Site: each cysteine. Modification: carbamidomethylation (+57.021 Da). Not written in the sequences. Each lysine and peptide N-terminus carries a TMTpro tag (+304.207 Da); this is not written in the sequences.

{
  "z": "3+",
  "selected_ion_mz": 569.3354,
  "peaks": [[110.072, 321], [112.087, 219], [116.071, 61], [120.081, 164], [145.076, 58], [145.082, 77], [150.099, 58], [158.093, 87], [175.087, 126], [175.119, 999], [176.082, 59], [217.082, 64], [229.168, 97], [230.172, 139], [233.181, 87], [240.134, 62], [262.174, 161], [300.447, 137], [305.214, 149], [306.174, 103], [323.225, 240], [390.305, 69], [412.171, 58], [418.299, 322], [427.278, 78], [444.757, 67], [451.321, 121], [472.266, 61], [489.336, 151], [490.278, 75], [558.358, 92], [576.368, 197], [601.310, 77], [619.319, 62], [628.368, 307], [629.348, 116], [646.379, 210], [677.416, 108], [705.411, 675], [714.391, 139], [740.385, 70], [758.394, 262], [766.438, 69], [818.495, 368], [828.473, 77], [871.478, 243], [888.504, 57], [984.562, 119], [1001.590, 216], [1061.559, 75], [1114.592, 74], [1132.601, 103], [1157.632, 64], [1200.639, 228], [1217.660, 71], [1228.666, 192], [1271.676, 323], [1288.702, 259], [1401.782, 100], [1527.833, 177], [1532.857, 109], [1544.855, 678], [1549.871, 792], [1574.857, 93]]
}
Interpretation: LASELLEW[+15.9949]IRR
Conf.: likely, 75%
Not ruled out: none found
Observed mass: 1704.984 Da
Annotation:
175.119,y1
646.379,y4
888.504,y6
444.757,y6++
1001.590,y7
1217.660,y9
1288.702,y10
418.299,b1
489.336,b2
576.368,b3
705.411,b4
818.495,b5
766.438,b10++
158.093,y1-NH3
427.278,y3-NH3
628.368,y4-H2O
629.348,y4-NH3
758.394,y5-NH3
871.478,y6-NH3
984.562,y7-NH3
1200.639,y9-NH3
1271.676,y10-NH3
558.358,b3-H2O
390.305,a1
677.416,a4
217.082,internal SE
472.266,internal W[+15.9949]IR
601.310,internal EW[+15.9949]IR
112.087,imm R-NH3
305.214,whole tag

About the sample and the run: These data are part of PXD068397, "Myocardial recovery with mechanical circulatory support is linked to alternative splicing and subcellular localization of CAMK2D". The sample was obtained from Homo sapiens. Protease used: trypsin. Acquired on Q Exactive HF-X. The peak lists were processed by MaxQuant, which moves fragments of known charge to their 1+ m/z.